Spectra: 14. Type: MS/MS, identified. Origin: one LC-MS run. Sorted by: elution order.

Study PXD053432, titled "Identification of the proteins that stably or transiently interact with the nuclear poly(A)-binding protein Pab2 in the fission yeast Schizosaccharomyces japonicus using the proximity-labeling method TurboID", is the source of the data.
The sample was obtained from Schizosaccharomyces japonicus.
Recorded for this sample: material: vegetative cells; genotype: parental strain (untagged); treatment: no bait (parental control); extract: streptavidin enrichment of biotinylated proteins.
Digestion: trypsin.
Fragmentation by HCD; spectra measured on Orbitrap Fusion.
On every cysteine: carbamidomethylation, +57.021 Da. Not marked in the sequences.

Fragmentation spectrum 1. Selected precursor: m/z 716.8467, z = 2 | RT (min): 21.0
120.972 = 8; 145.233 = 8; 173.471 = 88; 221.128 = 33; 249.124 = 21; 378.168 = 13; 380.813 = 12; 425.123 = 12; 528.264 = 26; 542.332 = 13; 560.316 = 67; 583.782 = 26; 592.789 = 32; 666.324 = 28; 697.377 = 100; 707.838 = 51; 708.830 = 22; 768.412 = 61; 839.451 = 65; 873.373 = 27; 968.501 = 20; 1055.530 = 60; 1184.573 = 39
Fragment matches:
- 221.128: a2
- 249.124: b2
- 378.168: b3
- 528.264: y10^2
- 560.316: y5
- 583.782: y11-H2O^2
- 592.789: y11^2
- 666.324: y12^2
- 697.377: y6
- 707.838: precursor-H2O^2
- 768.412: y7
- 839.451: y8
- 873.373: b8
- 968.501: y9
- 1055.530: y10
- 1184.573: y11
Top hit: TFESEAAHGTVQR
Posterior probability: 99%
Formula: C60H93N19O22
Calculated mass: 1431.6743 Da
Bond coverage: 8 of 12
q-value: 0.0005
Protein: Isocitrate dehydrogenase [NADP] (idp1, B6K6M5)
Observed mass: 1431.679 Da

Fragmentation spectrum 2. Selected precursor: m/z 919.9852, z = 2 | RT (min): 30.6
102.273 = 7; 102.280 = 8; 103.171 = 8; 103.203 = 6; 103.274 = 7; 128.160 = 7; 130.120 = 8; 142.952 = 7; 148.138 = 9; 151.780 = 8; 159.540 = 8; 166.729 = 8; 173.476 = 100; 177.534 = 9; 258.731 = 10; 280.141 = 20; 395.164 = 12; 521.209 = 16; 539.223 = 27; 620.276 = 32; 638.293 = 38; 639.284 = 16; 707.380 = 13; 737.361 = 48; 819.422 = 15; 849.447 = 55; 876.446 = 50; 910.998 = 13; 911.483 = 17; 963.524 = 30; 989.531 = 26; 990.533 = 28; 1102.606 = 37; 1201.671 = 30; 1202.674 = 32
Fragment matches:
- 280.141: b3
- 395.164: b4
- 521.209: b6-H2O
- 539.223: b6
- 620.276: b7-H2O
- 638.293: b7
- 737.361: b8
- 819.422: y9
- 876.446: y10
- 911.483: precursor-NH3^2
- 963.524: b10
- 989.531: y11
- 990.533: y11 M+1
- 1102.606: y12
- 1201.671: y13
- 1202.674: y13 M+1
Top hit: AAHDGSVVIIGGGDTATVAK
Posterior probability: 90%
Formula: C78H131N23O28
Calculated mass: 1837.9534 Da
Bond coverage: 8 of 19
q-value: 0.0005
Protein: Phosphoglycerate kinase (pgk1, B6K4U7)
Observed mass: 1837.956 Da

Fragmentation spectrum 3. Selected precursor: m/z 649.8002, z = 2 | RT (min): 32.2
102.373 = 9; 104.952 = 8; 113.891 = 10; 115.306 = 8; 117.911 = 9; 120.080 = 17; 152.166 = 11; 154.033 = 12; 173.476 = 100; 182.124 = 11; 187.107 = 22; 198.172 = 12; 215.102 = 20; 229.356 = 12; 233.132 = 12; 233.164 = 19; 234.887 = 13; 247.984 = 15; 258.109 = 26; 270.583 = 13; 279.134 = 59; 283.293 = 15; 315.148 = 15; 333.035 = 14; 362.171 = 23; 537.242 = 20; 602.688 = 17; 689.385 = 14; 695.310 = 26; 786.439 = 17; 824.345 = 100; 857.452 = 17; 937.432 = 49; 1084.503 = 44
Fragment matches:
- 120.080: F immonium
- 187.107: a2
- 215.102: b2
- 362.171: b3
- 695.310: y6
- 824.345: y7
- 937.432: y8
- 1084.503: y9
Top hit: DVFIECTATDK
Posterior probability: 90%
Formula: C55H87N13O21S
Calculated mass: 1297.5860 Da
Bond coverage: 4 of 10
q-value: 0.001
Protein: Phenylalanine--tRNA ligase beta subunit (frs1, B6K1U5)
Observed mass: 1297.586 Da

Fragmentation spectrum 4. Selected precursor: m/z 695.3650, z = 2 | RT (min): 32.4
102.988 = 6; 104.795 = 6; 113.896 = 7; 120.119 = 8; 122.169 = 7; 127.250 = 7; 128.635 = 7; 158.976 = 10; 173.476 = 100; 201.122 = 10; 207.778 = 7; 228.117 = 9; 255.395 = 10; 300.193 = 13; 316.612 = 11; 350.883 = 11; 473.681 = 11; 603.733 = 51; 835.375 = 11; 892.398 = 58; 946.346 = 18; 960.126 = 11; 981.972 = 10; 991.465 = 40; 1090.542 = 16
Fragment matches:
- 201.122: b2
- 300.193: b3
- 835.375: y7
- 892.398: y8
- 991.465: y9
- 1090.542: y10
Top hit: TVVVVGTVTDDER
Posterior probability: 90%
Formula: C58H100N16O23
Calculated mass: 1388.7147 Da
Bond coverage: 5 of 12
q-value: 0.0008
Protein: 60S ribosomal protein L18 (rpl18b, B6K3Y8)
Observed mass: 1388.715 Da

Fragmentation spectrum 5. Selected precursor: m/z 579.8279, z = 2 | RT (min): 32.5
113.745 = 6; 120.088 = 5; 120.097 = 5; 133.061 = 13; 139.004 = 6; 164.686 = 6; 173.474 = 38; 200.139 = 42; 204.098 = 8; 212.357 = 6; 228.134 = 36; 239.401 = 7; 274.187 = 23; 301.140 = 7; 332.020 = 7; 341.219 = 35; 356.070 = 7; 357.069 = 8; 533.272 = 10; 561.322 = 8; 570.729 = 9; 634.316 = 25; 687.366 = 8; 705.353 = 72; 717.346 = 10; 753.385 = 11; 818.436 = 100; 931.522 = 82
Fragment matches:
- 200.139: a2
- 228.134: b2
- 274.187: y2
- 341.219: b3
- 533.272: y5
- 634.316: y6
- 705.353: y7
- 818.436: y8
- 931.522: y9
Top hit: NIIIATGSDVR
Posterior probability: 99%
Formula: C49H87N15O17
Calculated mass: 1157.6404 Da
Bond coverage: 6 of 10
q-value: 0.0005
Protein: Dihydrolipoyl dehydrogenase (dld1, B6K3U9)
Observed mass: 1157.641 Da

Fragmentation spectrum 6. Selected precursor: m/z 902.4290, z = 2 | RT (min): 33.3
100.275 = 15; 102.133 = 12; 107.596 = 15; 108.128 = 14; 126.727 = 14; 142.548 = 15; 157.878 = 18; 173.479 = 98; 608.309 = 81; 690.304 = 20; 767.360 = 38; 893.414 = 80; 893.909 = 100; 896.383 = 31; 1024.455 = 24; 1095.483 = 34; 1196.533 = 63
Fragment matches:
- 608.309: b6
- 767.360: y14^2
- 893.414: precursor-H2O^2
- 893.909: precursor-NH3^2
- 896.383: y8
- 1024.455: y9
- 1095.483: y10
- 1196.533: y11
Top hit: NGVSHLTAQDDFDGISK
Posterior probability: 90%
Formula: C76H118N22O29
Calculated mass: 1802.8435 Da
Bond coverage: 5 of 16
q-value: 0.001
Protein: Acetyl-CoA/biotin carboxylase (cut6, B6K3W9)
Observed mass: 1802.843 Da

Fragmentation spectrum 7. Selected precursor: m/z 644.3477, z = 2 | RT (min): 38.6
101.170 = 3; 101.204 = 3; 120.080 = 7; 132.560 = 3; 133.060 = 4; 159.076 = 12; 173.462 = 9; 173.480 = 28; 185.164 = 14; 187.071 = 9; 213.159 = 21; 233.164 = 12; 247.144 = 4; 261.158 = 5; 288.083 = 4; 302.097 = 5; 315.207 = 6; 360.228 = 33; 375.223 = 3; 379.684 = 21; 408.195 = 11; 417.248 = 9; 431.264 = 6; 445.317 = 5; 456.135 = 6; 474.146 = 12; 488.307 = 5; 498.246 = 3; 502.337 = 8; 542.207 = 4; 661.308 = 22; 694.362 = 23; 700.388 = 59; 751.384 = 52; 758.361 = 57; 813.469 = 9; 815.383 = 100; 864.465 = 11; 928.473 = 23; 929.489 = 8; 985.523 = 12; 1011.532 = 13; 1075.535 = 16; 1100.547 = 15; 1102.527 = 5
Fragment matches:
- 120.080: F immonium
- 185.164: a2
- 213.159: b2
- 233.164: internal-FI-CO
- 247.144: internal-VF
- 261.158: internal-FI
- 360.228: b3
- 379.684: y7^2
- 408.195: y8^2
- 417.248: internal-VFIG
- 661.308: y6
- 694.362: y7-CH4SO
- 751.384: y8-CH4SO
- 758.361: y7
- 815.383: y8
- 864.465: y9-CH4SO
- 928.473: y9
- 1011.532: y10-CH4SO
- 1075.535: y10
Top hit: IVFIGPPGNAM(+15.99)R
Posterior probability: 90%
Formula: C58H94N16O15S
Calculated mass: 1286.6805 Da
Bond coverage: 5 of 11
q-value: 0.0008
Protein: Acetyl-CoA/biotin carboxylase (cut6, B6K3W9)
Observed mass: 1286.681 Da
Probably mixed in: DADGDIPDLVEK, 2+, precursor 643.81. Ions: b2 187.071, b3 302.097, y3 375.223, b5 474.146, y4 488.307, y6 700.388, y7 813.469, y9 985.523, y10 1100.547

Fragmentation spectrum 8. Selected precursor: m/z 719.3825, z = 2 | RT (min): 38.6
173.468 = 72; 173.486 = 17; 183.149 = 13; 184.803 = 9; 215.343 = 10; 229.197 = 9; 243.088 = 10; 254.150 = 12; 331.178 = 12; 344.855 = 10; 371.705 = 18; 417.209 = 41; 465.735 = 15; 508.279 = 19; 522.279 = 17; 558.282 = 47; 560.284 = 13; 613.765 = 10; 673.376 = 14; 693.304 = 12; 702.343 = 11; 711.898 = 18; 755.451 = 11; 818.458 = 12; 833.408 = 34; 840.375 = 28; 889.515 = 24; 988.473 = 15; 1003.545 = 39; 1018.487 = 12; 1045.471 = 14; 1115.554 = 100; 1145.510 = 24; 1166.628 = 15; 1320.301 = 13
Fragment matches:
- 254.150: b3-H2O
- 417.209: b4-H2O
- 702.343: b7-NH3
- 818.458: y7
- 889.515: y8
- 1003.545: y9
- 1166.628: y10
Top hit: ASLYNAVTLEQTK
Posterior probability: 85%
Formula: C63H104N16O22
Calculated mass: 1436.7511 Da
Bond coverage: 4 of 12
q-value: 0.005
Protein: Phosphoserine aminotransferase (ser1, B6K167)
Observed mass: 1436.750 Da

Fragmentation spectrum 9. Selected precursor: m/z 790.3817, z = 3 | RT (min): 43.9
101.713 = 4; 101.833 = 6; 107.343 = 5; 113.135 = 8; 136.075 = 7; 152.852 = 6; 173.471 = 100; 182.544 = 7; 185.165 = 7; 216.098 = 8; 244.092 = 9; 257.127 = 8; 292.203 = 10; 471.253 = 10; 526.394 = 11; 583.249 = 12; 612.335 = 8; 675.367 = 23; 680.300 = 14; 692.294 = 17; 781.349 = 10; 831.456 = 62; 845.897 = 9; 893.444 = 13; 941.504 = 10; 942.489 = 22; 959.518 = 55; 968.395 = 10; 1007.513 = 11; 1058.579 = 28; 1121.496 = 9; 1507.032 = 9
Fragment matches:
- 216.098: a2
- 244.092: b2
- 471.253: y9-H2O^2
- 675.367: y6
- 692.294: b6
- 831.456: y8
- 941.504: y9-H2O
- 942.489: y9-NH3
- 959.518: y9
- 968.395: b8
- 1058.579: y10
Top hit: NESM(+15.99)LTFENTQVQGVANITEK
Posterior probability: 90%
Formula: C99H161N27O38S
Calculated mass: 2368.1217 Da
Bond coverage: 7 of 20
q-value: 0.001
Protein: Nuclear transport factor 2 (nxt2, B6K2F6)
Observed mass: 2368.123 Da

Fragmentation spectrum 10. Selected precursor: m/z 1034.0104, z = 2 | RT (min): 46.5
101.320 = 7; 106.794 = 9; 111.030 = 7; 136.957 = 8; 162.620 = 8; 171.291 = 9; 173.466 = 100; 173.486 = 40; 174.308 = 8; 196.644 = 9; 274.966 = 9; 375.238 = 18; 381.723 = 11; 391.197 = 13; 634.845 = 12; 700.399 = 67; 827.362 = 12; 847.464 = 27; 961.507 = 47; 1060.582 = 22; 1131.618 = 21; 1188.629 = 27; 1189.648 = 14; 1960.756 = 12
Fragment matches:
- 375.238: y3
- 391.197: b3
- 700.399: y6
- 847.464: y7
- 961.507: y8
- 1060.582: y9
- 1131.618: y10
- 1188.629: y11
Top hit: YINEGNSTGAVNFPEVSLR
Posterior probability: 90%
Formula: C90H139N25O31
Calculated mass: 2066.0069 Da
Bond coverage: 8 of 18
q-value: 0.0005
Protein: phosphoglycerate dehydrogenase (ser3, B6K248)
Observed mass: 2066.006 Da

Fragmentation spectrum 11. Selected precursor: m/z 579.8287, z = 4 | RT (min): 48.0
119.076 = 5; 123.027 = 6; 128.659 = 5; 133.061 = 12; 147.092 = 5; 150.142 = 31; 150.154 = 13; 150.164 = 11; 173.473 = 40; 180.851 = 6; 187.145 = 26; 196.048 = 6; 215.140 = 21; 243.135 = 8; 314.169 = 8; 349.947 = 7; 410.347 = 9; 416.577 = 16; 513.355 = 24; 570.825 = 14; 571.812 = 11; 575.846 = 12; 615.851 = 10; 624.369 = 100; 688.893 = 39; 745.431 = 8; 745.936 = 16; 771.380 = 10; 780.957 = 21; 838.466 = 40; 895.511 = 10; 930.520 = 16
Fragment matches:
- 187.145: a2
- 215.140: b2
- 243.135: internal-LE
- 416.577: y11^3
- 513.355: y4
- 575.846: y10^2
- 615.851: y11-NH3^2
- 624.369: y11^2
- 688.893: y12^2
- 745.431: y13^2
- 780.957: y14^2
- 838.466: y15^2
- 930.520: y17^2
Top hit: TLLEAIDAIEPPARPTDKPLR
Posterior probability: 90%
Formula: C103H174N28O32
Calculated mass: 2315.2849 Da
Bond coverage: 9 of 20
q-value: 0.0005
Observed mass: 2315.286 Da

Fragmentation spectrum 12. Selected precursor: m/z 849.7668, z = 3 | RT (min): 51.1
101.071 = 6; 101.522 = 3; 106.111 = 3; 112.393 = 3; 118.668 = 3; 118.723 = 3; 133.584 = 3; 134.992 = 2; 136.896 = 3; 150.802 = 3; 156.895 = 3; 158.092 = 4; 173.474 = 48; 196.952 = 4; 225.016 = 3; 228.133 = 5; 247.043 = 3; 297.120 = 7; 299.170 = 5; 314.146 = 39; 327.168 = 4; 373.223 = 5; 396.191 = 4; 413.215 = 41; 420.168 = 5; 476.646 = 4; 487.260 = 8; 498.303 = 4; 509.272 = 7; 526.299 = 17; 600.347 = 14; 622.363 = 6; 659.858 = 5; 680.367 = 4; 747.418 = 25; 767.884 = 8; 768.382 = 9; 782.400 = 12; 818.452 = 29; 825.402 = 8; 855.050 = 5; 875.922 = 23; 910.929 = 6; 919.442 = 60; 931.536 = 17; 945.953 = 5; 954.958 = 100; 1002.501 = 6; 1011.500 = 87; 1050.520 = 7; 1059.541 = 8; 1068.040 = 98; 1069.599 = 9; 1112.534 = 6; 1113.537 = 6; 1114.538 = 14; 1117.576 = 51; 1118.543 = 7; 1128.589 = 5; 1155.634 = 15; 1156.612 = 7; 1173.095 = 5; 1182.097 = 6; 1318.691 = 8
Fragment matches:
- 101.071: Q immonium
- 158.092: a2
- 228.133: internal-QV
- 297.120: b3-NH3
- 299.170: internal-AQV
- 314.146: b3
- 373.223: y3
- 396.191: b4-NH3
- 413.215: b4
- 487.260: y4
- 498.303: a5
- 509.272: b5-NH3
- 526.299: b5
- 600.347: y5
- 622.363: b6-NH3
- 659.858: y11^2
- 747.418: y6
- 767.884: y13^2
- 768.382: y13^2 M+1
- 818.452: y7
- 825.402: y14^2
- 875.922: y15^2
- 910.929: y16-NH3^2
- 919.442: y16^2
- 931.536: y8
- 945.953: y17-H2O^2
- 954.958: y17^2
- 1002.501: y18-H2O^2
- 1011.500: y18^2
- 1059.541: y19-NH3^2
- 1068.040: y19^2
- 1117.576: y20^2
- 1155.634: y10
- 1173.095: y21-NH3^2
- 1318.691: y11
Top hit: NAQVILASTDSEYSHLAFINTPR
Posterior probability: 99%
Formula: C112H175N31O37
Calculated mass: 2546.2765 Da
Bond coverage: 16 of 22
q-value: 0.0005
Protein: thioredoxin-dependent peroxiredoxin (tpx1, B6K010)
Observed mass: 2546.279 Da

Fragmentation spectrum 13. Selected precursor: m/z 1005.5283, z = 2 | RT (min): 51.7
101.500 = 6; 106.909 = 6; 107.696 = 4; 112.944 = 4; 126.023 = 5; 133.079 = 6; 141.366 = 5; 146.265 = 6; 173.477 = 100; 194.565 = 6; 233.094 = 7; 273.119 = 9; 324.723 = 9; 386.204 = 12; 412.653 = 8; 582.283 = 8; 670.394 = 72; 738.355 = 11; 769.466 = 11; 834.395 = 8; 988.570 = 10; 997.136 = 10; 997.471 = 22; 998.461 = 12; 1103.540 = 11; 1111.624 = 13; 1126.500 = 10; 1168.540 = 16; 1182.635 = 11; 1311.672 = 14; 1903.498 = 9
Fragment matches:
- 273.119: b3
- 386.204: b4
- 582.283: b6-H2O
- 670.394: y6
- 769.466: y7
- 1111.624: y10
- 1182.635: y11
- 1311.672: y12
Top hit: SGQLVDVEANEVVPGDILR
Posterior probability: 90%
Formula: C86H144N24O31
Calculated mass: 2009.0429 Da
Bond coverage: 7 of 18
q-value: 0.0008
Protein: Plasma membrane ATPase (SJAG_01669, B6JYK8)
Observed mass: 2009.042 Da

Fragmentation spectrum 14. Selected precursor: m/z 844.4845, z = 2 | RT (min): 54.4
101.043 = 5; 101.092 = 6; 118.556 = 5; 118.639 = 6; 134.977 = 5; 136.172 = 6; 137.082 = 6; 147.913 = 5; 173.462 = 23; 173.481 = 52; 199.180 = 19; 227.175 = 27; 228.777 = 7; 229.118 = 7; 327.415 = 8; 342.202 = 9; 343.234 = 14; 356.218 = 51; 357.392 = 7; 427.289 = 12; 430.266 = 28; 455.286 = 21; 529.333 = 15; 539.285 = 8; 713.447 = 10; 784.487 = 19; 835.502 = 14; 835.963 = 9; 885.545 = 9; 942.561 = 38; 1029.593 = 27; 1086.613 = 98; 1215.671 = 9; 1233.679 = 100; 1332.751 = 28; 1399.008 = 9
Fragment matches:
- 199.180: a2
- 227.175: b2
- 229.118: internal-EV
- 342.202: internal-LEV
- 343.234: y3
- 356.218: b3
- 427.289: a4
- 430.266: y4
- 455.286: b4
- 529.333: y5
- 713.447: y7
- 784.487: y8
- 835.963: precursor-NH3^2
- 885.545: y9
- 942.561: y10
- 1029.593: y11
- 1086.613: y12
- 1215.671: y13-H2O
- 1233.679: y13
- 1332.751: y14
Top hit: LLEVFGSGTAALVSPVK
Posterior probability: 99%
Formula: C78H130N18O23
Calculated mass: 1686.9556 Da
Bond coverage: 12 of 16
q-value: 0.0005
Protein: Branched-chain-amino-acid aminotransferase (eca39, B6K620)
Observed mass: 1686.954 Da